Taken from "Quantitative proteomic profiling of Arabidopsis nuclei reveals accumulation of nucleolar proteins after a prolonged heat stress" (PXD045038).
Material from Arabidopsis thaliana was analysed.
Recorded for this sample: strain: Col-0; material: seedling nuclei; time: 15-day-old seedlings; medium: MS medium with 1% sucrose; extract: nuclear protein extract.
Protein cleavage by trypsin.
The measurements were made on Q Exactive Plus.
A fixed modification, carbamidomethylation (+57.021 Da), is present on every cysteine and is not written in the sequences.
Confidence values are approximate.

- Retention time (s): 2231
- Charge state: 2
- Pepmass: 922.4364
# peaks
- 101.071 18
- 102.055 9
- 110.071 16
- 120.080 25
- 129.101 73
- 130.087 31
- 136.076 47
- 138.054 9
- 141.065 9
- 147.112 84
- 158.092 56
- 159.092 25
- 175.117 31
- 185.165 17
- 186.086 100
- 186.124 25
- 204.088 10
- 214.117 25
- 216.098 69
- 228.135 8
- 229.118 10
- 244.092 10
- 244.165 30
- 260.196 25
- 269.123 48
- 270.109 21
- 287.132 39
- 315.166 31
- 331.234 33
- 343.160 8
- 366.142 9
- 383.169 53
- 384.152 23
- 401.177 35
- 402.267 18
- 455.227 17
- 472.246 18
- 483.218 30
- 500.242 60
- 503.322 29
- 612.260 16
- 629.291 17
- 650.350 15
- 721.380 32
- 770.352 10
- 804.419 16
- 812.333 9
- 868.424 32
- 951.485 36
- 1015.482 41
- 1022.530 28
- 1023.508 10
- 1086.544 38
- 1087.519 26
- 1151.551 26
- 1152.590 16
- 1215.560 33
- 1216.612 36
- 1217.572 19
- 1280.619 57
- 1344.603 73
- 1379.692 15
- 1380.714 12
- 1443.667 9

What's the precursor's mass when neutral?
From (m/z − 1.00728) × 2 we get 1842.858 Da.

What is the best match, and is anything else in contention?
{"NATNVEEAFM(ox)AM(ox)TAAIK": 0.99}

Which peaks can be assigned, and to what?
147.112 y_1
260.196 y_2
331.234 y_3
402.267 y_4
503.322 y_5
650.350 y_6
721.380 y_7
868.424 y_8
1015.482 y_9
1086.544 y_10
1215.560 y_11
1344.603 y_12
1443.667 y_13
186.086 b_2
287.132 b_3
401.177 b_4
500.242 b_5
629.291 b_6
129.101 y_1-18
130.087 y_1-17
804.419 y_8-64
951.485 y_9-64
1022.530 y_10-64
1280.619 y_12-64
770.352 y_14-18(2+)
269.123 b_3-18
270.109 b_3-17
383.169 b_4-18
384.152 b_4-17
483.218 b_5-17
612.260 b_6-17
812.333 b_8-17
158.092 a_2
472.246 a_5
186.124 internal NV-28
214.117 internal NV
216.098 internal TN
229.118 internal VE
315.166 internal TNV
343.160 internal NVE
102.055 imm. E
120.080 imm. F

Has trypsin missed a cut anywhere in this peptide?
Zero missed sites.

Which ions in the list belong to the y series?
y1, y2, y3, y4, y5, y6, y7, y8, y9, y10, y11, y12 and y13.

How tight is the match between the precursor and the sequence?
A theoretical m/z of 922.4319 puts the error at +4.9 ppm.

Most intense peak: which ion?
The peak at m/z 186.086 comes from b_2, that is, the first 2 residues (NA), charge 1+.